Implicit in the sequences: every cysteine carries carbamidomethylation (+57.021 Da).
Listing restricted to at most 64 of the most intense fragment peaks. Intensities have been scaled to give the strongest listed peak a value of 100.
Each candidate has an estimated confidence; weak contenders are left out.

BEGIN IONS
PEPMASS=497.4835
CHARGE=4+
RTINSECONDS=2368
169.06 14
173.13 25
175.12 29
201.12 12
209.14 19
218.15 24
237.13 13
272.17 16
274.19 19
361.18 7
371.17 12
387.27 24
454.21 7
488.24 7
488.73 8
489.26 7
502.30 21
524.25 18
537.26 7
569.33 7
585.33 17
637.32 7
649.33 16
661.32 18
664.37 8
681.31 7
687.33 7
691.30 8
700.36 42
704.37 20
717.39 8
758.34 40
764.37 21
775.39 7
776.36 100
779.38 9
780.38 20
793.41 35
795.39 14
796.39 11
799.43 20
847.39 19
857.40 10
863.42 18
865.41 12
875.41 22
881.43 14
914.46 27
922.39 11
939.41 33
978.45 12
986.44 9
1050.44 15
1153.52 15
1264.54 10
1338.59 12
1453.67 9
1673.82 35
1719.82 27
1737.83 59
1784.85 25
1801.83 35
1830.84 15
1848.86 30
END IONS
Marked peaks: 175.12 [y1], 274.19 [y2], 387.27 [y3], 502.30 [y4], 649.33 [y5], 978.45 [y8], 1801.83 [y15], 1338.59 [b12], 585.33 [y5-CH4SO], 700.36 [y6-CH4SO], 799.43 [y7-CH4SO], 914.46 [y8-CH4SO], 1453.67 [y13-CH4SO], 1737.83 [y15-CH4SO], 169.06 [b2-NH3]
Peptide matches:
* GQQRPM[Oxidation]TGHDVDM[Oxidation]DLVR (0.98)
PTMs: oxidation on M6 and oxidation on M13; Formula: C79H131N27O29S2; Calculated mass: 1985.9047 Da; Mass error: +0.1 ppm; Cleavages seen: 7 of 16; Observed mass: 1985.905 Da; Residues whose order the peaks leave open: G1-Q2, Q3-H9, D10-D12

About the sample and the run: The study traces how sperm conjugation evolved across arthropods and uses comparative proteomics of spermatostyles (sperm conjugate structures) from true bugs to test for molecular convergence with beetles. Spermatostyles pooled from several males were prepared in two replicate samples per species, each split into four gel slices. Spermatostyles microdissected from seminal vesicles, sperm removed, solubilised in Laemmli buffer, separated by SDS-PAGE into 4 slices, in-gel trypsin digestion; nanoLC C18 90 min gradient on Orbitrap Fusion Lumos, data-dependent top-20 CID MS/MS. Sample conditions: organism: Cuerna striata; material: spermatostyles (pooled from several males); extract: SDS-PAGE gel slice, in-gel tryptic digest; fraction: gel slice 2. Protein digestion was performed with trypsin. Measured on Orbitrap Fusion Lumos.